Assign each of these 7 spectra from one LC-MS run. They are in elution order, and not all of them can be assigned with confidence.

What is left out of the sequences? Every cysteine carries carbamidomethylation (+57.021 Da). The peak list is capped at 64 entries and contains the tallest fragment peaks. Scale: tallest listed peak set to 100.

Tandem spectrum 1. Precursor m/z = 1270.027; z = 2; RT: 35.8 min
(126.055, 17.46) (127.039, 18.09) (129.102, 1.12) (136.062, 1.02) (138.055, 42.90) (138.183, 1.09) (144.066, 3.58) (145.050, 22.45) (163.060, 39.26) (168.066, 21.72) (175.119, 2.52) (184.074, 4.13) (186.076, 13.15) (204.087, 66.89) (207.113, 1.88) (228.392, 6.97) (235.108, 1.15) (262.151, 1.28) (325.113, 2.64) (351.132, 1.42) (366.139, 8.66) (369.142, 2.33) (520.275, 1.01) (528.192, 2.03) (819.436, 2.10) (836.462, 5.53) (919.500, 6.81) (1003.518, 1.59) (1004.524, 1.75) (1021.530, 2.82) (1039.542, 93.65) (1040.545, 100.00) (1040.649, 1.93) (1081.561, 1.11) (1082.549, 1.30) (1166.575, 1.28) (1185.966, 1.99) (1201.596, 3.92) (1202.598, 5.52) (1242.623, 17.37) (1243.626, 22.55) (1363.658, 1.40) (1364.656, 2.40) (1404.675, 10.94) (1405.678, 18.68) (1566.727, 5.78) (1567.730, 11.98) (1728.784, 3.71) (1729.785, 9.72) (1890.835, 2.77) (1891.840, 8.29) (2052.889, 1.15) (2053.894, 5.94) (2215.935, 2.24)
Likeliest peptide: SFLN[Glycan:HexNAc2Hex8]LSR
Match confidence: 90%
PTMs: an N-glycan of composition HexNAc2Hex8 on N4
Chemical formula: C101H167N13O61
Explained intensity: 69%
Measured neutral mass: 2538.039 Da
Order not shown by the fragments: S1-F2, L3-L5
Matched peaks:
(126.055, 17.46)(unknown) (127.039, 18.09)(unknown) (129.102, 1.12)(unknown) (136.062, 1.02)(unknown) (138.055, 42.90)(HexNAc fragment oxonium) (138.183, 1.09)(unknown) (144.066, 3.58)(HexNAc fragment oxonium) (145.050, 22.45)(unknown) (163.060, 39.26)(unknown) (168.066, 21.72)(HexNAc-2H2O oxonium) (175.119, 2.52)(y1) (184.074, 4.13)(unknown) (186.076, 13.15)(HexNAc-H2O oxonium) (204.087, 66.89)(HexNAc oxonium) (207.113, 1.88)(a2) (228.392, 6.97)(unknown) (235.108, 1.15)(b2) (262.151, 1.28)(y2) (325.113, 2.64)(unknown) (351.132, 1.42)(unknown) (366.139, 8.66)(HexHexNAc oxonium) (369.142, 2.33)(unknown) (520.275, 1.01)(Y1(2+)) (528.192, 2.03)(Hex2HexNAc oxonium) (819.436, 2.10)(unknown) (836.462, 5.53)(Y0) (919.500, 6.81)(unknown) (1003.518, 1.59)(unknown) (1004.524, 1.75)(unknown) (1021.530, 2.82)(unknown) (1039.542, 93.65)(Y1) (1040.545, 100.00)(Y1 M+1) (1040.649, 1.93)(unknown) (1081.561, 1.11)(unknown) (1082.549, 1.30)(unknown) (1166.575, 1.28)(unknown) (1185.966, 1.99)(unknown) (1201.596, 3.92)(unknown) (1202.598, 5.52)(unknown) (1242.623, 17.37)(Y2) (1243.626, 22.55)(Y2 M+1) (1363.658, 1.40)(unknown) (1364.656, 2.40)(unknown) (1404.675, 10.94)(Y3) (1405.678, 18.68)(Y3 M+1) (1566.727, 5.78)(Y4) (1567.730, 11.98)(unknown) (1728.784, 3.71)(Y5) (1729.785, 9.72)(unknown) (1890.835, 2.77)(unknown) (1891.840, 8.29)(unknown) (2052.889, 1.15)(unknown) (2053.894, 5.94)(unknown) (2215.935, 2.24)(unknown)

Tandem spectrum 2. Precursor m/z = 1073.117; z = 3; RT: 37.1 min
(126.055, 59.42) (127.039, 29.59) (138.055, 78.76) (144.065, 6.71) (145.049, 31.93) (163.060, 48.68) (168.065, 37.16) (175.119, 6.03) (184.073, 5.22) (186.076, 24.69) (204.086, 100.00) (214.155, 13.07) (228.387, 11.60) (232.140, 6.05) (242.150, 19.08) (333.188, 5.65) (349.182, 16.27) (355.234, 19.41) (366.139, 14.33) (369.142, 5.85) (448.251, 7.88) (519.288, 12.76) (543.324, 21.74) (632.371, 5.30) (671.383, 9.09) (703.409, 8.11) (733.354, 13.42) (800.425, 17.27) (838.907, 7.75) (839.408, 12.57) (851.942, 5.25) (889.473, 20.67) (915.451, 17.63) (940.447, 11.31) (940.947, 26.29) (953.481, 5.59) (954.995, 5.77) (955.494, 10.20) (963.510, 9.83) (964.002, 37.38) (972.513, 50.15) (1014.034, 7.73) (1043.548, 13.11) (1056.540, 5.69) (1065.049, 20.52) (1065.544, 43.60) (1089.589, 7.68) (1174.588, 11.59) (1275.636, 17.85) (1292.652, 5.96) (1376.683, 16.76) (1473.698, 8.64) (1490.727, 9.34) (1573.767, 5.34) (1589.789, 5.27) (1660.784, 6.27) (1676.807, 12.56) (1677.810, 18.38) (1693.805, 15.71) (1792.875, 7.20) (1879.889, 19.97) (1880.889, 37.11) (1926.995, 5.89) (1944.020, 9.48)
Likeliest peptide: VGN[Glycan:HexNAc2Hex7]DSDSLGEALAVSSR
Match confidence: 90%
PTMs: an N-glycan of composition HexNAc2Hex7 on N3
Chemical formula: C125H209N23O74
Explained intensity: 42%
Measured neutral mass: 3216.329 Da
Order not shown by the fragments: V1-D6, S7-L8, G9-E10
Matched peaks:
(126.055, 59.42)(unknown) (127.039, 29.59)(unknown) (138.055, 78.76)(HexNAc fragment oxonium) (144.065, 6.71)(HexNAc fragment oxonium) (145.049, 31.93)(unknown) (163.060, 48.68)(unknown) (168.065, 37.16)(HexNAc-2H2O oxonium) (175.119, 6.03)(y1) (184.073, 5.22)(unknown) (186.076, 24.69)(HexNAc-H2O oxonium) (204.086, 100.00)(HexNAc oxonium) (214.155, 13.07)(unknown) (228.387, 11.60)(unknown) (232.140, 6.05)(unknown) (242.150, 19.08)(unknown) (333.188, 5.65)(unknown) (349.182, 16.27)(y3) (355.234, 19.41)(internal-ALAV) (366.139, 14.33)(HexHexNAc oxonium) (369.142, 5.85)(b4-NH3) (448.251, 7.88)(y4) (519.288, 12.76)(y5) (543.324, 21.74)(unknown) (632.371, 5.30)(y6) (671.383, 9.09)(unknown) (703.409, 8.11)(y7) (733.354, 13.42)(unknown) (800.425, 17.27)(unknown) (838.907, 7.75)(Y0(2+)) (839.408, 12.57)(Y0(2+) M+1) (851.942, 5.25)(unknown) (889.473, 20.67)(y9) (915.451, 17.63)(unknown) (940.447, 11.31)(Y1(2+)) (940.947, 26.29)(unknown) (953.481, 5.59)(unknown) (954.995, 5.77)(unknown) (955.494, 10.20)(unknown) (963.510, 9.83)(unknown) (964.002, 37.38)(unknown) (972.513, 50.15)(unknown) (1014.034, 7.73)(unknown) (1043.548, 13.11)(unknown) (1056.540, 5.69)(unknown) (1065.049, 20.52)(unknown) (1065.544, 43.60)(unknown) (1089.589, 7.68)(y11) (1174.588, 11.59)(unknown) (1275.636, 17.85)(unknown) (1292.652, 5.96)(unknown) (1376.683, 16.76)(unknown) (1473.698, 8.64)(unknown) (1490.727, 9.34)(unknown) (1573.767, 5.34)(unknown) (1589.789, 5.27)(unknown) (1660.784, 6.27)(unknown) (1676.807, 12.56)(Y0) (1677.810, 18.38)(Y0 M+1) (1693.805, 15.71)(unknown) (1792.875, 7.20)(unknown) (1879.889, 19.97)(Y1) (1880.889, 37.11)(Y1 M+1) (1926.995, 5.89)(unknown) (1944.020, 9.48)(unknown)

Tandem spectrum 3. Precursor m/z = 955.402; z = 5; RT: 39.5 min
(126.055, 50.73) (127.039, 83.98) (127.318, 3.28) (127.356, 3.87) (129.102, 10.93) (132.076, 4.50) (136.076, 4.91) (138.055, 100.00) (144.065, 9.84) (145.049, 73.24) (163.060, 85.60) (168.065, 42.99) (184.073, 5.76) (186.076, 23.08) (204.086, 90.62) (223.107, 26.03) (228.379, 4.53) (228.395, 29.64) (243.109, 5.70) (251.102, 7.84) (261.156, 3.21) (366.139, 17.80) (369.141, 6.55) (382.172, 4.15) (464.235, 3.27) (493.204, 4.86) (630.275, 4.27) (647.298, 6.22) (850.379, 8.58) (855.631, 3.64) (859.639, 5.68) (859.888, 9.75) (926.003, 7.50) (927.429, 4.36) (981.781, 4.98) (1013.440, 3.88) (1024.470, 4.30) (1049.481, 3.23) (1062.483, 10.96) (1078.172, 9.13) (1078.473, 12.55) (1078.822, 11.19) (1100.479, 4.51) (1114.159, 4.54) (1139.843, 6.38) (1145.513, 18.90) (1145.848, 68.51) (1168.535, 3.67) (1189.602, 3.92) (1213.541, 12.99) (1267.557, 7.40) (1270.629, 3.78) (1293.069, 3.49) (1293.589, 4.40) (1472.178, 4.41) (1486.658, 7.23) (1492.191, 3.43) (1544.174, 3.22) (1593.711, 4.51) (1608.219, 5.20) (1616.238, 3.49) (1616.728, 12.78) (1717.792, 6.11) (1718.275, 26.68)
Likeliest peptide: no peptide assigned
Measured neutral mass: 4771.974 Da

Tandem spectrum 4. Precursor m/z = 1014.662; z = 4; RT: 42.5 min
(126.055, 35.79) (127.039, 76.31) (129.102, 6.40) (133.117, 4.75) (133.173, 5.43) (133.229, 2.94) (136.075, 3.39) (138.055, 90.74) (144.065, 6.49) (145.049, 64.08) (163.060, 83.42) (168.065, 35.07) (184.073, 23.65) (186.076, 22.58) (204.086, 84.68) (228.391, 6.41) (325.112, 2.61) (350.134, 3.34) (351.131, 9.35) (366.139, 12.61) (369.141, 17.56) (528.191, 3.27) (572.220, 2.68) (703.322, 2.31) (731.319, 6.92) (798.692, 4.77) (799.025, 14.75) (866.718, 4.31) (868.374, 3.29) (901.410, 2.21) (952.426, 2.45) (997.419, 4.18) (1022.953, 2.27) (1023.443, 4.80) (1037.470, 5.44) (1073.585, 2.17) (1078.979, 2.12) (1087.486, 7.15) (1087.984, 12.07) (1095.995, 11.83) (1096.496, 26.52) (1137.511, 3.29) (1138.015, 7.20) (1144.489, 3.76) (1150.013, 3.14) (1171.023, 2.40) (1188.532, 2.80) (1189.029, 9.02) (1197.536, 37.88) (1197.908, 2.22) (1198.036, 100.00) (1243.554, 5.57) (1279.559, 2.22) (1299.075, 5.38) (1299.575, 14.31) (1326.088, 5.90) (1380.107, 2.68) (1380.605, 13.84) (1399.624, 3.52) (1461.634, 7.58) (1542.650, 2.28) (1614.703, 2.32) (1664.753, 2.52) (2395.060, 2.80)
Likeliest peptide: YADMLHHEFVHTMNGFN[Glycan:HexNAc2Hex9]K
Match confidence: 90%
PTMs: an N-glycan of composition HexNAc2Hex9 on N17
Chemical formula: C168H255N29O82S2
Explained intensity: 53%
Measured neutral mass: 4054.619 Da
Order not shown by the fragments: Y1-D3, M4-H6, T12-N17
Matched peaks:
(126.055, 35.79)(unknown) (127.039, 76.31)(unknown) (129.102, 6.40)(y1-H2O) (133.117, 4.75)(unknown) (133.173, 5.43)(unknown) (133.229, 2.94)(unknown) (136.075, 3.39)(immonium Y) (138.055, 90.74)(HexNAc fragment oxonium) (144.065, 6.49)(HexNAc fragment oxonium) (145.049, 64.08)(unknown) (163.060, 83.42)(unknown) (168.065, 35.07)(HexNAc-2H2O oxonium) (184.073, 23.65)(unknown) (186.076, 22.58)(HexNAc-H2O oxonium) (204.086, 84.68)(HexNAc oxonium) (228.391, 6.41)(unknown) (325.112, 2.61)(unknown) (350.134, 3.34)(b3) (351.131, 9.35)(unknown) (366.139, 12.61)(HexHexNAc oxonium) (369.141, 17.56)(unknown) (528.191, 3.27)(Hex2HexNAc oxonium) (572.220, 2.68)(unknown) (703.322, 2.31)(a6) (731.319, 6.92)(b6) (798.692, 4.77)(Y1(3+)) (799.025, 14.75)(unknown) (866.718, 4.31)(unknown) (868.374, 3.29)(b7) (901.410, 2.21)(unknown) (952.426, 2.45)(unknown) (997.419, 4.18)(b8) (1022.953, 2.27)(b17(2+)) (1023.443, 4.80)(unknown) (1037.470, 5.44)(unknown) (1073.585, 2.17)(unknown) (1078.979, 2.12)(unknown) (1087.486, 7.15)(unknown) (1087.984, 12.07)(unknown) (1095.995, 11.83)(Y0(2+)) (1096.496, 26.52)(Y0(2+) M+1) (1137.511, 3.29)(unknown) (1138.015, 7.20)(unknown) (1144.489, 3.76)(b9) (1150.013, 3.14)(unknown) (1171.023, 2.40)(unknown) (1188.532, 2.80)(unknown) (1189.029, 9.02)(unknown) (1197.536, 37.88)(Y1(2+)) (1197.908, 2.22)(unknown) (1198.036, 100.00)(Y1(2+) M+1) (1243.554, 5.57)(b10) (1279.559, 2.22)(unknown) (1299.075, 5.38)(Y2(2+)) (1299.575, 14.31)(Y2(2+) M+1) (1326.088, 5.90)(unknown) (1380.107, 2.68)(Y3(2+)) (1380.605, 13.84)(b11) (1399.624, 3.52)(unknown) (1461.634, 7.58)(unknown) (1542.650, 2.28)(unknown) (1614.703, 2.32)(unknown) (1664.753, 2.52)(unknown) (2395.060, 2.80)(unknown)

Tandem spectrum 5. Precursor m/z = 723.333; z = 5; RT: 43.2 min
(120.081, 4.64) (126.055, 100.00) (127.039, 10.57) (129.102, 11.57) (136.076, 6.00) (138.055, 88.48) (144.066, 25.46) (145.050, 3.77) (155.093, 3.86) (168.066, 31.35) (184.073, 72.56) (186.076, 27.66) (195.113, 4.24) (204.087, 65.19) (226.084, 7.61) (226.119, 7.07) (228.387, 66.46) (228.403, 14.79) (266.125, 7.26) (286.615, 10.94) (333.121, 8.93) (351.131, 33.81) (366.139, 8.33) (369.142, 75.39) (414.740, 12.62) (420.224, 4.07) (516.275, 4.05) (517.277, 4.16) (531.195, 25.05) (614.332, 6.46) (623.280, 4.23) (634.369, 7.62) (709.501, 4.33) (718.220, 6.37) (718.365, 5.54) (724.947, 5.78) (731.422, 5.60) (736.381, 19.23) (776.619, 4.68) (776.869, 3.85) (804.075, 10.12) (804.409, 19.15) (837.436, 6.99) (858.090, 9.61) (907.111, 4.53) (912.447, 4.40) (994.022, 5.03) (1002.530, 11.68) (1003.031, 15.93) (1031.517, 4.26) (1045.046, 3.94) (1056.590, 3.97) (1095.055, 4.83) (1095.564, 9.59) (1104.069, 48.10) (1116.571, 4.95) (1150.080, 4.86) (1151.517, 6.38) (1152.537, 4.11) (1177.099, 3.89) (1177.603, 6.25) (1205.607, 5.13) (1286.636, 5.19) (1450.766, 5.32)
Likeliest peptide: HQDLENSIVDHLN[Glycan:HexNAc4Hex4Fuc1]KTIK selected as M+2
Match confidence: 90%
PTMs: an N-glycan of composition HexNAc4Hex4Fuc1 on N13
Chemical formula: C148H244N30O73
Explained intensity: 43%
Measured neutral mass: 3611.629 Da (M+2 peak)
Order not shown by the fragments: H1-Q2, D3-E5, S7-D10, H11-K17
Matched peaks:
(120.081, 4.64)(unknown) (126.055, 100.00)(unknown) (127.039, 10.57)(unknown) (129.102, 11.57)(y1-H2O) (136.076, 6.00)(unknown) (138.055, 88.48)(HexNAc fragment oxonium) (144.066, 25.46)(HexNAc fragment oxonium) (145.050, 3.77)(unknown) (155.093, 3.86)(unknown) (168.066, 31.35)(HexNAc-2H2O oxonium) (184.073, 72.56)(unknown) (186.076, 27.66)(HexNAc-H2O oxonium) (195.113, 4.24)(unknown) (204.087, 65.19)(HexNAc oxonium) (226.084, 7.61)(unknown) (226.119, 7.07)(unknown) (228.387, 66.46)(unknown) (228.403, 14.79)(unknown) (266.125, 7.26)(b2) (286.615, 10.94)(unknown) (333.121, 8.93)(unknown) (351.131, 33.81)(unknown) (366.139, 8.33)(HexHexNAc oxonium) (369.142, 75.39)(unknown) (414.740, 12.62)(unknown) (420.224, 4.07)(unknown) (516.275, 4.05)(unknown) (517.277, 4.16)(unknown) (531.195, 25.05)(unknown) (614.332, 6.46)(unknown) (623.280, 4.23)(b5) (634.369, 7.62)(y11(2+)) (709.501, 4.33)(unknown) (718.220, 6.37)(unknown) (718.365, 5.54)(unknown) (724.947, 5.78)(unknown) (731.422, 5.60)(unknown) (736.381, 19.23)(Y1(3+)) (776.619, 4.68)(unknown) (776.869, 3.85)(unknown) (804.075, 10.12)(Y2(3+)) (804.409, 19.15)(Y2(3+) M+1) (837.436, 6.99)(unknown) (858.090, 9.61)(Y3(3+)) (907.111, 4.53)(unknown) (912.447, 4.40)(unknown) (994.022, 5.03)(unknown) (1002.530, 11.68)(Y0(2+)) (1003.031, 15.93)(Y0(2+) M+1) (1031.517, 4.26)(unknown) (1045.046, 3.94)(unknown) (1056.590, 3.97)(unknown) (1095.055, 4.83)(unknown) (1095.564, 9.59)(unknown) (1104.069, 48.10)(Y1(2+)) (1116.571, 4.95)(unknown) (1150.080, 4.86)(unknown) (1151.517, 6.38)(b10) (1152.537, 4.11)(unknown) (1177.099, 3.89)(Y1+Fuc(2+)) (1177.603, 6.25)(Y1+Fuc(2+) M+1) (1205.607, 5.13)(Y2(2+)) (1286.636, 5.19)(Y3(2+)) (1450.766, 5.32)(unknown)

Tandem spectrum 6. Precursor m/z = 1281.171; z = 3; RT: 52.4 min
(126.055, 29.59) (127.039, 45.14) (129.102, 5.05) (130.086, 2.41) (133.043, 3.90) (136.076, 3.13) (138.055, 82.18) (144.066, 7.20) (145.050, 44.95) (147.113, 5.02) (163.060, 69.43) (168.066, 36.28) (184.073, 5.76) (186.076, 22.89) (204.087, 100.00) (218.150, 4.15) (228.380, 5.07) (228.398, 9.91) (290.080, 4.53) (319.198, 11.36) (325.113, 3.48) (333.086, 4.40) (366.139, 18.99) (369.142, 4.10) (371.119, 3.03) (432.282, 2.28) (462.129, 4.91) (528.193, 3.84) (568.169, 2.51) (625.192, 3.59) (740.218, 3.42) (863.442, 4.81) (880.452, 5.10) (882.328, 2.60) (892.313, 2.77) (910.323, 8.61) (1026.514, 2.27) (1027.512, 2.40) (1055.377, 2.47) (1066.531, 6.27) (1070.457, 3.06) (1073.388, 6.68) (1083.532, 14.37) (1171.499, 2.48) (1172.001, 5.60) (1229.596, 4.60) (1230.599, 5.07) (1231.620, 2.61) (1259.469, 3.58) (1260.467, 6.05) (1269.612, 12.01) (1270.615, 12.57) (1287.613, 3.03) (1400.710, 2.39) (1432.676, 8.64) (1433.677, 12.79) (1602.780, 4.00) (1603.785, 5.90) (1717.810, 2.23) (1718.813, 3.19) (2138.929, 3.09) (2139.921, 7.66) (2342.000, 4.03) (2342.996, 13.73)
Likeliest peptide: GDCEYDGLYWGYNN[Glycan:HexNAc2Hex8]ITAK
Match confidence: 90%
PTMs: an N-glycan of composition HexNAc2Hex8 on N14
Chemical formula: C159H237N25O82S
Explained intensity: 54%
Organism: Spodoptera frugiperda
Measured neutral mass: 3840.491 Da
Order not shown by the fragments: G1-C3, G7-L8, G11-N14
Matched peaks:
(126.055, 29.59)(unknown) (127.039, 45.14)(unknown) (129.102, 5.05)(y1-H2O) (130.086, 2.41)(y1-NH3) (133.043, 3.90)(immonium C(cam)) (136.076, 3.13)(immonium Y) (138.055, 82.18)(HexNAc fragment oxonium) (144.066, 7.20)(HexNAc fragment oxonium) (145.050, 44.95)(unknown) (147.113, 5.02)(y1) (163.060, 69.43)(unknown) (168.066, 36.28)(HexNAc-2H2O oxonium) (184.073, 5.76)(unknown) (186.076, 22.89)(HexNAc-H2O oxonium) (204.087, 100.00)(HexNAc oxonium) (218.150, 4.15)(y2) (228.380, 5.07)(unknown) (228.398, 9.91)(unknown) (290.080, 4.53)(internal-CE) (319.198, 11.36)(y3) (325.113, 3.48)(unknown) (333.086, 4.40)(b3) (366.139, 18.99)(HexHexNAc oxonium) (369.142, 4.10)(unknown) (371.119, 3.03)(unknown) (432.282, 2.28)(y4) (462.129, 4.91)(b4) (528.193, 3.84)(Hex2HexNAc oxonium) (568.169, 2.51)(internal-DCEY) (625.192, 3.59)(b5) (740.218, 3.42)(b6) (863.442, 4.81)(unknown) (880.452, 5.10)(y8) (882.328, 2.60)(a8) (892.313, 2.77)(b8-H2O) (910.323, 8.61)(b8) (1026.514, 2.27)(unknown) (1027.512, 2.40)(unknown) (1055.377, 2.47)(b9-H2O) (1066.531, 6.27)(y9) (1070.457, 3.06)(unknown) (1073.388, 6.68)(b9) (1083.532, 14.37)(unknown) (1171.499, 2.48)(Y1(2+)) (1172.001, 5.60)(Y1(2+) M+1) (1229.596, 4.60)(y10) (1230.599, 5.07)(y10 M+1) (1231.620, 2.61)(unknown) (1259.469, 3.58)(b10) (1260.467, 6.05)(unknown) (1269.612, 12.01)(unknown) (1270.615, 12.57)(unknown) (1287.613, 3.03)(unknown) (1400.710, 2.39)(unknown) (1432.676, 8.64)(unknown) (1433.677, 12.79)(unknown) (1602.780, 4.00)(unknown) (1603.785, 5.90)(unknown) (1717.810, 2.23)(unknown) (1718.813, 3.19)(unknown) (2138.929, 3.09)(Y0) (2139.921, 7.66)(Y0 M+1) (2342.000, 4.03)(Y1) (2342.996, 13.73)(unknown)

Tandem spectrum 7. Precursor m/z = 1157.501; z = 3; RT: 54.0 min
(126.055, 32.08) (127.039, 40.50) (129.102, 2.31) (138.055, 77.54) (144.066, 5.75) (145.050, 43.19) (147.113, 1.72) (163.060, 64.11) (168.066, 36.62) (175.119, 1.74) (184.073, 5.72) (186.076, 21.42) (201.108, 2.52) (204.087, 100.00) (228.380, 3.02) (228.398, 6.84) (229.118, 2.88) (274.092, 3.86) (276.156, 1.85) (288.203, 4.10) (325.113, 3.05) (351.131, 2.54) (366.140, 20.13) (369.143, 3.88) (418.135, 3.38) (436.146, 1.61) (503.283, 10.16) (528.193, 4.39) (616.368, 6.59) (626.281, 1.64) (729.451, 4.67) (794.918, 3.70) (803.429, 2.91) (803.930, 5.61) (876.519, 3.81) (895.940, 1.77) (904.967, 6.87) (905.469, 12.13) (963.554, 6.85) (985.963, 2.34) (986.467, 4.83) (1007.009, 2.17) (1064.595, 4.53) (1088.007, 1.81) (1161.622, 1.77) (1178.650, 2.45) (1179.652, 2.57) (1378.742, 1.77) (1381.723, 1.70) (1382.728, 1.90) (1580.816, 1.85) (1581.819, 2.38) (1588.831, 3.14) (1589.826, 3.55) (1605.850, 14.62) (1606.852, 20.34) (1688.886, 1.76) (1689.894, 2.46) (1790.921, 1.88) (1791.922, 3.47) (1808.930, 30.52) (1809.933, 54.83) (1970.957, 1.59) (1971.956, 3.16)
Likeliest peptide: IDAQNTSFLLGGLEK carrying about 1865 Da of N-glycan of unsettled composition
Match confidence: 90%
Measured neutral mass: 3469.481 Da
Matched peaks:
(126.055, 32.08)(unknown) (127.039, 40.50)(unknown) (129.102, 2.31)(y1-H2O) (138.055, 77.54)(HexNAc fragment oxonium) (144.066, 5.75)(HexNAc fragment oxonium) (145.050, 43.19)(unknown) (147.113, 1.72)(y1) (163.060, 64.11)(unknown) (168.066, 36.62)(HexNAc-2H2O oxonium) (175.119, 1.74)(unknown) (184.073, 5.72)(unknown) (186.076, 21.42)(HexNAc-H2O oxonium) (201.108, 2.52)(unknown) (204.087, 100.00)(HexNAc oxonium) (228.380, 3.02)(unknown) (228.398, 6.84)(unknown) (229.118, 2.88)(b2) (274.092, 3.86)(unknown) (276.156, 1.85)(y2) (288.203, 4.10)(unknown) (325.113, 3.05)(unknown) (351.131, 2.54)(unknown) (366.140, 20.13)(HexHexNAc oxonium) (369.143, 3.88)(unknown) (418.135, 3.38)(unknown) (436.146, 1.61)(unknown) (503.283, 10.16)(y5) (528.193, 4.39)(Hex2HexNAc oxonium) (616.368, 6.59)(y6) (626.281, 1.64)(b6-NH3) (729.451, 4.67)(y7) (794.918, 3.70)(unknown) (803.429, 2.91)(Y0(2+)) (803.930, 5.61)(Y0(2+) M+1) (876.519, 3.81)(y8) (895.940, 1.77)(unknown) (904.967, 6.87)(Y1(2+)) (905.469, 12.13)(Y1(2+) M+1) (963.554, 6.85)(y9) (985.963, 2.34)(unknown) (986.467, 4.83)(unknown) (1007.009, 2.17)(unknown) (1064.595, 4.53)(y10) (1088.007, 1.81)(unknown) (1161.622, 1.77)(y11-NH3) (1178.650, 2.45)(y11) (1179.652, 2.57)(y11 M+1) (1378.742, 1.77)(unknown) (1381.723, 1.70)(unknown) (1382.728, 1.90)(unknown) (1580.816, 1.85)(unknown) (1581.819, 2.38)(unknown) (1588.831, 3.14)(unknown) (1589.826, 3.55)(unknown) (1605.850, 14.62)(Y0) (1606.852, 20.34)(Y0 M+1) (1688.886, 1.76)(unknown) (1689.894, 2.46)(unknown) (1790.921, 1.88)(unknown) (1791.922, 3.47)(unknown) (1808.930, 30.52)(Y1) (1809.933, 54.83)(Y1 M+1) (1970.957, 1.59)(unknown) (1971.956, 3.16)(unknown)

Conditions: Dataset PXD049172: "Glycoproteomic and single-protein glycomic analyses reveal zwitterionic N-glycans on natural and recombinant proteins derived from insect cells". Species in the dataset: Spodoptera frugiperda and Trichoplusia ni. Qualitative glycoproteomic survey of the native N-glycoproteome of insect cell lines used for recombinant protein production, looking for non-human glycan features such as phosphorylcholine and glucuronic acid. Whole-cell tryptic digests were enriched for glycopeptides by ion-pairing HILIC, and individual fractions were analysed by LC-MS/MS. These runs are fractions of a single pooled Sf9 sample. Experimental condition: strain: Sf9; material: whole cell lysate; medium: IPL-41 medium without additives; time: 4 days; extract: tryptic glycopeptides, IP-HILIC enriched; fraction: IP-HILIC fraction 35. The peptides come from proteins digested with trypsin. The data come from Orbitrap Exploris 480.